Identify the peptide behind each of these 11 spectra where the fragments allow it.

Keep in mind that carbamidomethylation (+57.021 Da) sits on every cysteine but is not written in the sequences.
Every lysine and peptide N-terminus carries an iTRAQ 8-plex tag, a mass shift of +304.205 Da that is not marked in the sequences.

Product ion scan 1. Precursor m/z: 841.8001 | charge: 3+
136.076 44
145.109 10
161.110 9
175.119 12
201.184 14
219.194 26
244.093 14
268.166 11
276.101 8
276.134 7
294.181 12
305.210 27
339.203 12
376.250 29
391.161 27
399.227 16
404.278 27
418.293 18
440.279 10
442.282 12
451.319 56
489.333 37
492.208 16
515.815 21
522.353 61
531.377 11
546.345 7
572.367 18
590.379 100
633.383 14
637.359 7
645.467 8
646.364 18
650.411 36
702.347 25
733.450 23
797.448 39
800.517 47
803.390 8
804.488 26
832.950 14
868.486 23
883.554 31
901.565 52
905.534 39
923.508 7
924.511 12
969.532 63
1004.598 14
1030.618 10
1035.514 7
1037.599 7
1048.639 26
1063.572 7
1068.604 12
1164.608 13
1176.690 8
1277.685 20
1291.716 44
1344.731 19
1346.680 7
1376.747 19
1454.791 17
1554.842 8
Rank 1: ALTPLTFQDYVTAM[Oxidation]QAK at M+1
P(correct): 99%
Other candidates: nothing close
Calculated monoisotopic mass: 2521.3712 Da
Cleavages seen: 15 of 16
Organism: Phaeodactylum tricornutum
Fragment annotation:
136.076 44 Imm-Y
145.109 10 ?
161.110 9 ?
175.119 12 ?
201.184 14 ?
219.194 26 ?
244.093 14 internal QD
268.166 11 ?
276.101 8 internal M[Oxidation]Q
276.134 7 internal FQ
294.181 12 ?
305.210 27 whole tag
339.203 12 ?
376.250 29 b1
391.161 27 internal FQD
399.227 16 y4++
404.278 27 ?
418.293 18 ?
440.279 10 ?
442.282 12 ?
451.319 56 y1
489.333 37 b2
492.208 16 internal TFQD
515.815 21 ?
522.353 61 y2
531.377 11 ?
546.345 7 ?
572.367 18 b3-H2O
590.379 100 b3
633.383 14 y3-NH3
637.359 7 ?
645.467 8 ?
646.364 18 ?
650.411 36 y3
702.347 25 internal PLTFQD
733.450 23 y4-CH4SO
797.448 39 y4
800.517 47 b5
803.390 8 ?
804.488 26 y5-CH4SO
832.950 14 ?
868.486 23 y5
883.554 31 b6-H2O
901.565 52 b6
905.534 39 y6-CH4SO
923.508 7 ?
924.511 12 ?
969.532 63 y6
1004.598 14 y7-CH4SO
1030.618 10 b7-H2O
1035.514 7 ?
1037.599 7 ?
1048.639 26 b7
1063.572 7 ?
1068.604 12 y7
1164.608 13 ?
1176.690 8 b8
1277.685 20 ?
1291.716 44 b9
1344.731 19 ?
1346.680 7 y9
1376.747 19 ?
1454.791 17 b10
1554.842 8 ?

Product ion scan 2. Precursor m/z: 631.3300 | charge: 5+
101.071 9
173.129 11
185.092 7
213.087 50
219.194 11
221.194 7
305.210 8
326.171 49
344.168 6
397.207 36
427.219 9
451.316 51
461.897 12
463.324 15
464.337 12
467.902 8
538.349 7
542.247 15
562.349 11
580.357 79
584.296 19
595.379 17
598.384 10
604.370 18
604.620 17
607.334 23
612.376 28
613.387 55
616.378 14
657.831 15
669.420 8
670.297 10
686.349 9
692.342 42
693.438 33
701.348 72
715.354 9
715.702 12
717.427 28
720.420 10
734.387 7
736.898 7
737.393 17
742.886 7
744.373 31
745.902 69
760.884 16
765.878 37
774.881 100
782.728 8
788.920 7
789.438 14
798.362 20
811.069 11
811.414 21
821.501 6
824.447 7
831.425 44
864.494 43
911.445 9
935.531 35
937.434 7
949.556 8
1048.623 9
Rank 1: M[Oxidation]RLTQGCFSFLPDLTDQQIEK at M+1
P(correct): 98%
Other candidates: nothing close
Calculated monoisotopic mass: 3150.6303 Da
Cleavages seen: 10 of 20
Organism: Phaeodactylum tricornutum
Fragment annotation:
101.071 9 Imm-Q
173.129 11 ?
185.092 7 internal PD-CO
213.087 50 internal PD
219.194 11 ?
221.194 7 ?
305.210 8 whole tag
326.171 49 internal LPD
344.168 6 ?
397.207 36 ?
427.219 9 internal PDLT
451.316 51 y1
461.897 12 ?
463.324 15 ?
464.337 12 ?
467.902 8 ?
538.349 7 ?
542.247 15 internal PDLTD
562.349 11 y2-H2O
580.357 79 y2
584.296 19 b7++
595.379 17 ?
598.384 10 ?
604.370 18 ?
604.620 17 ?
607.334 23 ?
612.376 28 ?
613.387 55 ?
616.378 14 ?
657.831 15 b8++
669.420 8 ?
670.297 10 internal PDLTDQ
686.349 9 ?
692.342 42 b9-H2O++
693.438 33 y3
701.348 72 b9++
715.354 9 ?
715.702 12 ?
717.427 28 ?
720.420 10 ?
734.387 7 ?
736.898 7 y10-H2O++
737.393 17 y10-NH3++
742.886 7 ?
744.373 31 ?
745.902 69 y10++
760.884 16 ?
765.878 37 b10-H2O++
774.881 100 b10++
782.728 8 ?
788.920 7 ?
789.438 14 ?
798.362 20 ?
811.069 11 ?
811.414 21 ?
821.501 6 y4
824.447 7 ?
831.425 44 b11++
864.494 43 ?
911.445 9 ?
935.531 35 ?
937.434 7 ?
949.556 8 y5
1048.623 9 ?

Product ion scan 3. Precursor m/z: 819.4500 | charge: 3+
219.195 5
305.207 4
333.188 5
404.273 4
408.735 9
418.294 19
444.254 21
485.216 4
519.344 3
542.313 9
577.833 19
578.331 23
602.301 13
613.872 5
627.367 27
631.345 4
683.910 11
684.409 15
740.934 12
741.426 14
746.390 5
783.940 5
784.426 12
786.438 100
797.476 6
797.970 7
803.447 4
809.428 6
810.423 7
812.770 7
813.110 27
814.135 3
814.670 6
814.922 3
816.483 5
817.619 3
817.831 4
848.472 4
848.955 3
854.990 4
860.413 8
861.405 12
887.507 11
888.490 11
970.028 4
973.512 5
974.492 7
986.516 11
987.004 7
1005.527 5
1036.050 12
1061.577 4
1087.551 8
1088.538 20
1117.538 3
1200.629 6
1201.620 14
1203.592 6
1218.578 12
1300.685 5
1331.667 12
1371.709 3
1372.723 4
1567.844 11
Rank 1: VFQHAPVAVLNLN[Deamidated]DNALGTR at M+2
P(correct): 80%
Other candidates: VFQHAPVAVLN[Deamidated]LNDNALGTR at M+2, probability 10%
Organism: Phaeodactylum tricornutum
Fragment annotation (best match):
219.195 5 ?
305.207 4 ?
333.188 5 y3
404.273 4 b1
408.735 9 b4++
418.294 19 ?
444.254 21 b5++
485.216 4 ?
519.344 3 ?
542.313 9 b7++
577.833 19 b8++
578.331 23 b8++ 13C
602.301 13 ?
613.872 5 ?
627.367 27 b9++
631.345 4 y6
683.910 11 b10++
684.409 15 b10++ 13C
740.934 12 b11++
741.426 14 ?
746.390 5 y7
783.940 5 ?
784.426 12 y15++
786.438 100 ?
797.476 6 b12++
797.970 7 ?
803.447 4 ?
809.428 6 ?
810.423 7 ?
812.770 7 parent-H2O+++
813.110 27 parent-NH3+++
814.135 3 ?
814.670 6 ?
814.922 3 ?
816.483 5 ?
817.619 3 ?
817.831 4 ?
848.472 4 ?
848.955 3 ?
854.990 4 b13++
860.413 8 ?
861.405 12 y8
887.507 11 b5
888.490 11 y17++
970.028 4 ?
973.512 5 ?
974.492 7 y9
986.516 11 ?
987.004 7 ?
1005.527 5 ?
1036.050 12 ?
1061.577 4 b17++
1087.551 8 ?
1088.538 20 y10
1117.538 3 ?
1200.629 6 ?
1201.620 14 y11
1203.592 6 ?
1218.578 12 ?
1300.685 5 y12
1331.667 12 ?
1371.709 3 y13
1372.723 4 y13 13C
1567.844 11 y15

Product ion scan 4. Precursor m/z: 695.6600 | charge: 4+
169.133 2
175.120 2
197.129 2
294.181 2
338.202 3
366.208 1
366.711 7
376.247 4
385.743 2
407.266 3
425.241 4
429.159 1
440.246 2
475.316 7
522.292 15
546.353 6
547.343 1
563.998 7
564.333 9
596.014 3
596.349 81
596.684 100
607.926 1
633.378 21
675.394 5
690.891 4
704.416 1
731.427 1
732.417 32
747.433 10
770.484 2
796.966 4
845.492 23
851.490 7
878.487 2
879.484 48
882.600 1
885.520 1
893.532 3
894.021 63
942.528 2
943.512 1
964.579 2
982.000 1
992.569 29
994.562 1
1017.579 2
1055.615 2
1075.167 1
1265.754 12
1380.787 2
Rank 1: AVAEGFIPPVLDPILGDYKR at M+1
P(correct): 99%
Other candidates: nothing close
Calculated monoisotopic mass: 2777.5941 Da
Cleavages seen: 16 of 19
Organism: Phaeodactylum tricornutum
Fragment annotation:
169.133 2 internal PV-CO
175.120 2 y1
197.129 2 internal PV
294.181 2 internal PPV
338.202 3 ?
366.208 1 ?
366.711 7 ?
376.247 4 b1
385.743 2 y3++
407.266 3 internal IPPV
425.241 4 internal PVLD
429.159 1 ?
440.246 2 ?
475.316 7 b2
522.292 15 internal PPVLD
546.353 6 b3
547.343 1 ?
563.998 7 y12+++
564.333 9 y12+++ 13C
596.014 3 ?
596.349 81 y13+++
596.684 100 y13+++ 13C
607.926 1 ?
633.378 21 y8++
675.394 5 b4
690.891 4 y9++
704.416 1 ?
731.427 1 ?
732.417 32 b5
747.433 10 y10++
770.484 2 y3
796.966 4 y11++
845.492 23 y12++
851.490 7 a6
878.487 2 ?
879.484 48 b6
882.600 1 ?
885.520 1 ?
893.532 3 ?
894.021 63 y13++
942.528 2 y5
943.512 1 ?
964.579 2 a7
982.000 1 ?
992.569 29 b7
994.562 1 ?
1017.579 2 ?
1055.615 2 y6
1075.167 1 ?
1265.754 12 y8
1380.787 2 y9

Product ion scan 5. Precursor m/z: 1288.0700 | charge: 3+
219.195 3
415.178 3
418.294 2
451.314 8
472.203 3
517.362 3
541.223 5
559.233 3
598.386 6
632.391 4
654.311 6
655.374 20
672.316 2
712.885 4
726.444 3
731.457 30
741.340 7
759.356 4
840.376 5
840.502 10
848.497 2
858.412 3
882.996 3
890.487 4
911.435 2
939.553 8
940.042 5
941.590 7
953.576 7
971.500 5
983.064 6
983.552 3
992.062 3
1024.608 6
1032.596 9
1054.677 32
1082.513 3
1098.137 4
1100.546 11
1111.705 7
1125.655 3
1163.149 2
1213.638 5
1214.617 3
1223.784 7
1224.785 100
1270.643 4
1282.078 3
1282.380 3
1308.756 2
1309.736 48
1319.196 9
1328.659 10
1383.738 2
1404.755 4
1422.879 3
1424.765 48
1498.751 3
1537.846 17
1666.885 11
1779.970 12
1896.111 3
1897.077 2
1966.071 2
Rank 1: LVDVPLIGIPTTDGSLSVLEIDPSTAINQFK at M+1
P(correct): 99%
Other candidates: nothing close
Calculated monoisotopic mass: 3860.1648 Da
Cleavages seen: 21 of 30
Organism: Phaeodactylum tricornutum
Fragment annotation:
219.195 3 ?
415.178 3 internal PTTD
418.294 2 b1
451.314 8 y1
472.203 3 internal PTTDG
517.362 3 b2
541.223 5 ?
559.233 3 internal PTTDGS
598.386 6 y2
632.391 4 b3
654.311 6 ?
655.374 20 y9++
672.316 2 ?
712.885 4 y10++
726.444 3 y3
731.457 30 b4
741.340 7 ?
759.356 4 ?
840.376 5 ?
840.502 10 ?
848.497 2 ?
858.412 3 ?
882.996 3 ?
890.487 4 y13++
911.435 2 ?
939.553 8 ?
940.042 5 ?
941.590 7 b6
953.576 7 y5
971.500 5 ?
983.064 6 ?
983.552 3 y15++
992.062 3 ?
1024.608 6 y6
1032.596 9 ?
1054.677 32 b7
1082.513 3 ?
1098.137 4 ?
1100.546 11 ?
1111.705 7 b8
1125.655 3 y7
1163.149 2 ?
1213.638 5 ?
1214.617 3 ?
1223.784 7 ?
1224.785 100 b9
1270.643 4 ?
1282.078 3 ?
1282.380 3 ?
1308.756 2 ?
1309.736 48 y9
1319.196 9 y22++
1328.659 10 ?
1383.738 2 ?
1404.755 4 ?
1422.879 3 b11
1424.765 48 y10
1498.751 3 ?
1537.846 17 y11
1666.885 11 y12
1779.970 12 y13
1896.111 3 b16
1897.077 2 ?
1966.071 2 y15

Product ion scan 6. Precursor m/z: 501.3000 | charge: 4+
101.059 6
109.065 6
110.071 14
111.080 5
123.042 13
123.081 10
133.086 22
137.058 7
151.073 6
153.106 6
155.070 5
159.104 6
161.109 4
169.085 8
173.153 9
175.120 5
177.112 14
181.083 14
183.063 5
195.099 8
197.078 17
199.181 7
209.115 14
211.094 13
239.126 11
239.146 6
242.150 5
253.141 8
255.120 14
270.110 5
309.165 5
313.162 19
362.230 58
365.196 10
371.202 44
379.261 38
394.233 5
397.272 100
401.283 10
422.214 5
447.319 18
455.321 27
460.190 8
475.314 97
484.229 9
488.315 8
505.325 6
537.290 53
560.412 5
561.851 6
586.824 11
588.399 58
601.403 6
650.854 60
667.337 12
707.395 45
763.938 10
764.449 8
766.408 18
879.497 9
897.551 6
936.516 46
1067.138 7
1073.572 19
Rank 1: GILLGAVHGIVESLYR at M+1
P(correct): 99%
Other candidates: nothing close
Calculated monoisotopic mass: 2000.1726 Da
Cleavages seen: 11 of 15
Fragment annotation:
101.059 6 ?
109.065 6 ?
110.071 14 Imm-H
111.080 5 ?
123.042 13 ?
123.081 10 ?
133.086 22 ?
137.058 7 ?
151.073 6 ?
153.106 6 ?
155.070 5 ?
159.104 6 ?
161.109 4 ?
169.085 8 ?
173.153 9 ?
175.120 5 y1
177.112 14 ?
181.083 14 ?
183.063 5 ?
195.099 8 ?
197.078 17 ?
199.181 7 ?
209.115 14 ?
211.094 13 ?
239.126 11 ?
239.146 6 ?
242.150 5 internal LGA
253.141 8 ?
255.120 14 ?
270.110 5 ?
309.165 5 ?
313.162 19 ?
362.230 58 b1
365.196 10 ?
371.202 44 ?
379.261 38 ?
394.233 5 ?
397.272 100 ?
401.283 10 ?
422.214 5 ?
447.319 18 a2
455.321 27 ?
460.190 8 ?
475.314 97 b2
484.229 9 ?
488.315 8 ?
505.325 6 ?
537.290 53 y9++
560.412 5 a3
561.851 6 b9++
586.824 11 y10++
588.399 58 b3
601.403 6 ?
650.854 60 y12++
667.337 12 y5
707.395 45 y13++
763.938 10 y14++
764.449 8 ?
766.408 18 y6
879.497 9 y7
897.551 6 ?
936.516 46 y8
1067.138 7 ?
1073.572 19 y9

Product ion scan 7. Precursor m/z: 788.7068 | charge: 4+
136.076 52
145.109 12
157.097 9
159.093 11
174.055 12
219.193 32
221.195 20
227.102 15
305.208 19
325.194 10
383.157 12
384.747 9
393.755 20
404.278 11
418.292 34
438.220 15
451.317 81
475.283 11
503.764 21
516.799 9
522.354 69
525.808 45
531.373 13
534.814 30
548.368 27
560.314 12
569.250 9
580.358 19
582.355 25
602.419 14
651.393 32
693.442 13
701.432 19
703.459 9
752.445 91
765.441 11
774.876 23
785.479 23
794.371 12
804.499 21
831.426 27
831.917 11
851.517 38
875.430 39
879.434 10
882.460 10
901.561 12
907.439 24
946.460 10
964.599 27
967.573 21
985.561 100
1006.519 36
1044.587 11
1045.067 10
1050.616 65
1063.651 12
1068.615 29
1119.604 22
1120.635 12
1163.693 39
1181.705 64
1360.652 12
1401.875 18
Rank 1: LLATTYTLPESSPAPGALVLVTEAK at M+1
P(correct): 99%
Other candidates: nothing close
Calculated monoisotopic mass: 3149.8049 Da
Cleavages seen: 17 of 24
Organism: Phaeodactylum tricornutum
Fragment annotation:
136.076 52 Imm-Y
145.109 12 ?
157.097 9 ?
159.093 11 ?
174.055 12 ?
219.193 32 ?
221.195 20 ?
227.102 15 internal PE
305.208 19 ?
325.194 10 ?
383.157 12 ?
384.747 9 ?
393.755 20 ?
404.278 11 ?
418.292 34 b1
438.220 15 ?
451.317 81 y1
475.283 11 ?
503.764 21 ?
516.799 9 ?
522.354 69 y2
525.808 45 ?
531.373 13 b2
534.814 30 ?
548.368 27 ?
560.314 12 ?
569.250 9 ?
580.358 19 y8-NH3++
582.355 25 ?
602.419 14 b3
651.393 32 y3
693.442 13 ?
701.432 19 y11++
703.459 9 b4
752.445 91 y4
765.441 11 ?
774.876 23 ?
785.479 23 y13++
794.371 12 ?
804.499 21 b5
831.426 27 ?
831.917 11 ?
851.517 38 y5
875.430 39 ?
879.434 10 ?
882.460 10 ?
901.561 12 ?
907.439 24 ?
946.460 10 ?
964.599 27 y6
967.573 21 b6
985.561 100 y17++
1006.519 36 ?
1044.587 11 ?
1045.067 10 ?
1050.616 65 b7-H2O
1063.651 12 y7
1068.615 29 b7
1119.604 22 ?
1120.635 12 ?
1163.693 39 b8-H2O
1181.705 64 b8
1360.652 12 ?
1401.875 18 y11

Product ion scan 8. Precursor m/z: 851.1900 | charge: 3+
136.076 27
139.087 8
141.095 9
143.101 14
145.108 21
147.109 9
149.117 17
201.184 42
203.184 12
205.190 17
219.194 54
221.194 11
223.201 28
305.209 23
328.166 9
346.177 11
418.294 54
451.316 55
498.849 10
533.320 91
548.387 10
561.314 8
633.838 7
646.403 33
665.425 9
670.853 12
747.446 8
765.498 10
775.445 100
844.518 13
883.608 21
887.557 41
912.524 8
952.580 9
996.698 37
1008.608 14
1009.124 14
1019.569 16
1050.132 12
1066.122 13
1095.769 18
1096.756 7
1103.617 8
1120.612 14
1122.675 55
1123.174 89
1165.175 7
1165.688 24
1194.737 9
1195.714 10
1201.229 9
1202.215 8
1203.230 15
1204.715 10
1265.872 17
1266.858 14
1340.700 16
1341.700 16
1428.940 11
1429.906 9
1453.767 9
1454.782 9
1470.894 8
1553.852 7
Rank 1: LDIEPFTYGLVLKK at M+3
P(correct): 99%
Other candidates: nothing close
Calculated monoisotopic mass: 2547.5444 Da
Cleavages seen: 12 of 13
Organism: Phaeodactylum tricornutum
Fragment annotation:
136.076 27 Imm-Y
139.087 8 ?
141.095 9 ?
143.101 14 ?
145.108 21 ?
147.109 9 ?
149.117 17 ?
201.184 42 ?
203.184 12 ?
205.190 17 ?
219.194 54 ?
221.194 11 ?
223.201 28 ?
305.209 23 whole tag
328.166 9 internal PFT-H2O
346.177 11 internal PFT
418.294 54 b1
451.316 55 y1
498.849 10 y3++
533.320 91 b2
548.387 10 y4++
561.314 8 ?
633.838 7 ?
646.403 33 b3
665.425 9 ?
670.853 12 ?
747.446 8 a4
765.498 10 y8++
775.445 100 b4
844.518 13 parent-NH3+++
883.608 21 y2
887.557 41 y10++
912.524 8 ?
952.580 9 ?
996.698 37 y3
1008.608 14 y12++
1009.124 14 ?
1019.569 16 b6
1050.132 12 ?
1066.122 13 y13++
1095.769 18 y4
1096.756 7 ?
1103.617 8 ?
1120.612 14 b7
1122.675 55 ?
1123.174 89 ?
1165.175 7 ?
1165.688 24 ?
1194.737 9 ?
1195.714 10 ?
1201.229 9 ?
1202.215 8 ?
1203.230 15 ?
1204.715 10 ?
1265.872 17 y6
1266.858 14 ?
1340.700 16 b9
1341.700 16 b9 13C
1428.940 11 y7
1429.906 9 ?
1453.767 9 b10
1454.782 9 b10 13C
1470.894 8 ?
1553.852 7 ?

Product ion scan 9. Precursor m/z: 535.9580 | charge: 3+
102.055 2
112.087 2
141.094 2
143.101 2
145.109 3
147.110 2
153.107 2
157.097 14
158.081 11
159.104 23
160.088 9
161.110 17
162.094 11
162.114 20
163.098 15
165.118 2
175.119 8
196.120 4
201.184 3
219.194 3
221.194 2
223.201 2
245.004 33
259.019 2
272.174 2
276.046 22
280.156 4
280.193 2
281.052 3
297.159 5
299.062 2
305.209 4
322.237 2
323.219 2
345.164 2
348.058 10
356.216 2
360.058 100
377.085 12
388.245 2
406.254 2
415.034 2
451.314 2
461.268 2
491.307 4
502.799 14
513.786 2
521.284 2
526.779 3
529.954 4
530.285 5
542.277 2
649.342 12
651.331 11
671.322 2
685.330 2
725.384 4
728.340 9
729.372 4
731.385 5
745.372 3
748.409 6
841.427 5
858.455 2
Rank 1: TQ[Deamidated]NVLGENNRR
P(correct): 60%
Other candidates: TQN[Deamidated]VLGENNRR, probability 25%
Organism: Phaeodactylum tricornutum
Fragment annotation (best match):
102.055 2 Imm-E
112.087 2 Imm-R-NH3
141.094 2 ?
143.101 2 ?
145.109 3 ?
147.110 2 ?
153.107 2 ?
157.097 14 ?
158.081 11 ?
159.104 23 ?
160.088 9 ?
161.110 17 ?
162.094 11 ?
162.114 20 ?
163.098 15 ?
165.118 2 ?
175.119 8 y1
196.120 4 ?
201.184 3 ?
219.194 3 ?
221.194 2 ?
223.201 2 ?
245.004 33 ?
259.019 2 ?
272.174 2 ?
276.046 22 ?
280.156 4 y4++
280.193 2 ?
281.052 3 ?
297.159 5 ?
299.062 2 ?
305.209 4 ?
322.237 2 ?
323.219 2 ?
345.164 2 ?
348.058 10 ?
356.216 2 ?
360.058 100 ?
377.085 12 ?
388.245 2 ?
406.254 2 b1
415.034 2 ?
451.314 2 ?
461.268 2 ?
491.307 4 ?
502.799 14 ?
513.786 2 ?
521.284 2 ?
526.779 3 ?
529.954 4 parent-H2O+++
530.285 5 parent-NH3+++
542.277 2 y4-NH3
649.342 12 b3
651.331 11 ?
671.322 2 y5-NH3
685.330 2 ?
725.384 4 ?
728.340 9 y6-NH3
729.372 4 ?
731.385 5 b4-NH3
745.372 3 y6
748.409 6 b4
841.427 5 y7-NH3
858.455 2 y7

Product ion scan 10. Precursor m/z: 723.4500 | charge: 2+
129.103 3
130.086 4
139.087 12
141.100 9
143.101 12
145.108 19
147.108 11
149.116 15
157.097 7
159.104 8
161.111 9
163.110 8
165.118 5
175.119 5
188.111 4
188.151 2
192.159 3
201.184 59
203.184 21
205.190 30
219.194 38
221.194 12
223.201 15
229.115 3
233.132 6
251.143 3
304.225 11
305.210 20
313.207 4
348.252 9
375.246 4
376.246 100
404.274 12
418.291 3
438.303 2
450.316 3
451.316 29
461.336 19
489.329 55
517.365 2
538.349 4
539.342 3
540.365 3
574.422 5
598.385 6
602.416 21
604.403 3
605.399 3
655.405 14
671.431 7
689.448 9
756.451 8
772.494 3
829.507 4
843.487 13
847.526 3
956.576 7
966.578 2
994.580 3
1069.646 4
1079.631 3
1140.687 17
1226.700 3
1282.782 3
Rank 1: ALLSTGFK at M+1
P(correct): 99%
Other candidates: nothing close
Calculated monoisotopic mass: 1443.8911 Da
Cleavages seen: 7 of 7
Organism: Phaeodactylum tricornutum
Fragment annotation:
129.103 3 ?
130.086 4 ?
139.087 12 ?
141.100 9 ?
143.101 12 ?
145.108 19 ?
147.108 11 ?
149.116 15 ?
157.097 7 ?
159.104 8 ?
161.111 9 ?
163.110 8 ?
165.118 5 ?
175.119 5 ?
188.111 4 ?
188.151 2 ?
192.159 3 ?
201.184 59 ?
203.184 21 ?
205.190 30 ?
219.194 38 ?
221.194 12 ?
223.201 15 ?
229.115 3 ?
233.132 6 ?
251.143 3 ?
304.225 11 ?
305.210 20 whole tag
313.207 4 ?
348.252 9 a1
375.246 4 ?
376.246 100 b1
404.274 12 ?
418.291 3 ?
438.303 2 ?
450.316 3 ?
451.316 29 y1
461.336 19 a2
489.329 55 b2
517.365 2 ?
538.349 4 ?
539.342 3 ?
540.365 3 ?
574.422 5 a3
598.385 6 y2
602.416 21 b3
604.403 3 ?
605.399 3 ?
655.405 14 y3
671.431 7 b4-H2O
689.448 9 b4
756.451 8 y4
772.494 3 b5-H2O
829.507 4 b6-H2O
843.487 13 y5
847.526 3 b6
956.576 7 y6
966.578 2 ?
994.580 3 b7
1069.646 4 y7
1079.631 3 ?
1140.687 17 ?
1226.700 3 ?
1282.782 3 ?

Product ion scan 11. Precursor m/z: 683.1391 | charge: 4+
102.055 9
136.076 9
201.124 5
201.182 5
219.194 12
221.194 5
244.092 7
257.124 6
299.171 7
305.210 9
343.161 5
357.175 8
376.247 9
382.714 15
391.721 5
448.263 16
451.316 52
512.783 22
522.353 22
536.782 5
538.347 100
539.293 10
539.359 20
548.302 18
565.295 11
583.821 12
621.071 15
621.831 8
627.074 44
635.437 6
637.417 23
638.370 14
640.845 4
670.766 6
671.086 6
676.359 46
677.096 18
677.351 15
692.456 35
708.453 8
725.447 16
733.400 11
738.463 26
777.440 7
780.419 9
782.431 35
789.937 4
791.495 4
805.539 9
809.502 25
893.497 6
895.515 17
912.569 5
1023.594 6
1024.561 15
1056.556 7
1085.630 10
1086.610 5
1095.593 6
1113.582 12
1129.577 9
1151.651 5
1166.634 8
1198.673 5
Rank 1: AYVSGLEAANALLQDVATVSK at M+1
P(correct): 98%
Other candidates: nothing close
Calculated monoisotopic mass: 2727.5268 Da
Cleavages seen: 13 of 20
Organism: Phaeodactylum tricornutum
Fragment annotation:
102.055 9 Imm-E
136.076 9 Imm-Y
201.124 5 ?
201.182 5 ?
219.194 12 ?
221.194 5 ?
244.092 7 ?
257.124 6 internal AAN
299.171 7 internal NAL
305.210 9 whole tag
343.161 5 internal QDV
357.175 8 internal LQD
376.247 9 b1
382.714 15 ?
391.721 5 ?
448.263 16 ?
451.316 52 y1
512.783 22 ?
522.353 22 ?
536.782 5 ?
538.347 100 y2
539.293 10 ?
539.359 20 ?
548.302 18 ?
565.295 11 ?
583.821 12 ?
621.071 15 ?
621.831 8 ?
627.074 44 ?
635.437 6 ?
637.417 23 y3
638.370 14 ?
640.845 4 ?
670.766 6 ?
671.086 6 ?
676.359 46 ?
677.096 18 ?
677.351 15 ?
692.456 35 ?
708.453 8 ?
725.447 16 ?
733.400 11 ?
738.463 26 y4
777.440 7 ?
780.419 9 ?
782.431 35 b5
789.937 4 ?
791.495 4 y5-H2O
805.539 9 ?
809.502 25 y5
893.497 6 ?
895.515 17 b6
912.569 5 ?
1023.594 6 y7
1024.561 15 b7
1056.556 7 ?
1085.630 10 ?
1086.610 5 y19-H2O++
1095.593 6 b8
1113.582 12 ?
1129.577 9 ?
1151.651 5 y8
1166.634 8 b9
1198.673 5 ?

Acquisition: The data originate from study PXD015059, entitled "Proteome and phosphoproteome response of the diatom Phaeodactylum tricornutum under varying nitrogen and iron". The sample analysed here came from Phaeodactylum tricornutum. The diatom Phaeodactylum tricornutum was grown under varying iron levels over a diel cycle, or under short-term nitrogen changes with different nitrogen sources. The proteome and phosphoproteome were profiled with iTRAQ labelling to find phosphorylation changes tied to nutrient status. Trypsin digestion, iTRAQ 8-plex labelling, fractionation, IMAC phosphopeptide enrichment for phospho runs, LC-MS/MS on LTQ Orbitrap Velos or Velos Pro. The peptides result from digestion with trypsin. Instrument: LTQ Orbitrap Velos.